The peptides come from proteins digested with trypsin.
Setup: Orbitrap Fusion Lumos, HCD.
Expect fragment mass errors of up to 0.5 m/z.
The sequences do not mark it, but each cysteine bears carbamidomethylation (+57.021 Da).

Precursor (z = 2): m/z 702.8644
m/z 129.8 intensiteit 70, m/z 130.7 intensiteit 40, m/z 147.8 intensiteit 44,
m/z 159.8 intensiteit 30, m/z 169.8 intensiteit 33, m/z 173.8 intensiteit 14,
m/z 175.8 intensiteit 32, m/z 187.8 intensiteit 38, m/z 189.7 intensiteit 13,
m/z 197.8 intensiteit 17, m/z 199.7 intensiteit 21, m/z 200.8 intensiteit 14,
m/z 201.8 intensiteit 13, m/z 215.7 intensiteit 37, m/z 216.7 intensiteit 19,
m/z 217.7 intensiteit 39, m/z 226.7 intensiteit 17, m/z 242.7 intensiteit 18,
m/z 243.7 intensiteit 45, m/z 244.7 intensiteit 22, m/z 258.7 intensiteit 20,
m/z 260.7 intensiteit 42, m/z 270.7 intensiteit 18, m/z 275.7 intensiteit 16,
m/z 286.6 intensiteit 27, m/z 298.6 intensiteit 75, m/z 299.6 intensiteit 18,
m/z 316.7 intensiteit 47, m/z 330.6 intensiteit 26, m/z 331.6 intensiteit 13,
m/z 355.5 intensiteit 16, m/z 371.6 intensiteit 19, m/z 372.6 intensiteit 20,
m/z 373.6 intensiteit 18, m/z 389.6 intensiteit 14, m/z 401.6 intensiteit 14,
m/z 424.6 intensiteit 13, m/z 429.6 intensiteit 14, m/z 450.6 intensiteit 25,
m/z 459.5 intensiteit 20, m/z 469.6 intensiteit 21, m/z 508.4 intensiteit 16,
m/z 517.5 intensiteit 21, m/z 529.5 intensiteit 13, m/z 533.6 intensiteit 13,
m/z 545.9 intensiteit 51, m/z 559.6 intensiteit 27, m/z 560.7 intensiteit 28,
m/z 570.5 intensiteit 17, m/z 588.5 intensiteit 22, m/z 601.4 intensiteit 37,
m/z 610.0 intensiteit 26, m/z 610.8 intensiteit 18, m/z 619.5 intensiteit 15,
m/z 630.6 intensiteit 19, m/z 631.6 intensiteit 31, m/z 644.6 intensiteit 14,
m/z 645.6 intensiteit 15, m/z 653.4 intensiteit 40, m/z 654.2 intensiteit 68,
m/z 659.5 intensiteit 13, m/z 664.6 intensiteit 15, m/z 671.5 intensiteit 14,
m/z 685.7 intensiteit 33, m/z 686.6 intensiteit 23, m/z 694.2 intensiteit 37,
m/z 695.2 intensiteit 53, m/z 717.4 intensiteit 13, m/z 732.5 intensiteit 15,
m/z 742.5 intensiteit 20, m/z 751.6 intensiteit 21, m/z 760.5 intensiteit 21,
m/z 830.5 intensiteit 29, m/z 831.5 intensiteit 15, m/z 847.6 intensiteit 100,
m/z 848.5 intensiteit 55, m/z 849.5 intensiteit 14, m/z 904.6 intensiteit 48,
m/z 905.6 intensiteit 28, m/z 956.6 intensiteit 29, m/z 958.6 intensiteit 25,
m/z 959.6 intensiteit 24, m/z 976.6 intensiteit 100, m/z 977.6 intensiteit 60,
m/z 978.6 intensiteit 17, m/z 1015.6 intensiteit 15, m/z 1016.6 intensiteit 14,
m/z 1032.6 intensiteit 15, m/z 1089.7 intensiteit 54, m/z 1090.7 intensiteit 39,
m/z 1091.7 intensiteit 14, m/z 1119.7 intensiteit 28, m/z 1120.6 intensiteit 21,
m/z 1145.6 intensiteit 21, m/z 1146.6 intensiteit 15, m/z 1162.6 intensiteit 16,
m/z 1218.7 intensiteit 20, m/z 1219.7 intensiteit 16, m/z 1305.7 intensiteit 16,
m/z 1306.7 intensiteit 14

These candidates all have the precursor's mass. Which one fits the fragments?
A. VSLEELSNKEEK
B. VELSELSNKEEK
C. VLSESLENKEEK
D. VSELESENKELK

Chosen: D (VSELESENKELK).

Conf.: firm
Peak annotations:
847.6 → y7
976.6 → y8
977.6 → y8 13C
848.5 → y7 13C
1089.7 → y9
653.4 → y11++
1090.7 → y9 13C
694.2 → p-H2O++
631.6 → y5
830.5 → y7-NH3
610.0 → y10++
958.6 → y8-H2O
517.5 → y4
760.5 → y6
1145.6 → b10
742.5 → y6-H2O
1218.7 → y10
1219.7 → y10 13C
1305.7 → y11
831.5 → y7-NH3 13C
645.6 → b6
1146.6 → b10 13C
1306.7 → y11 13C
424.6 → y7++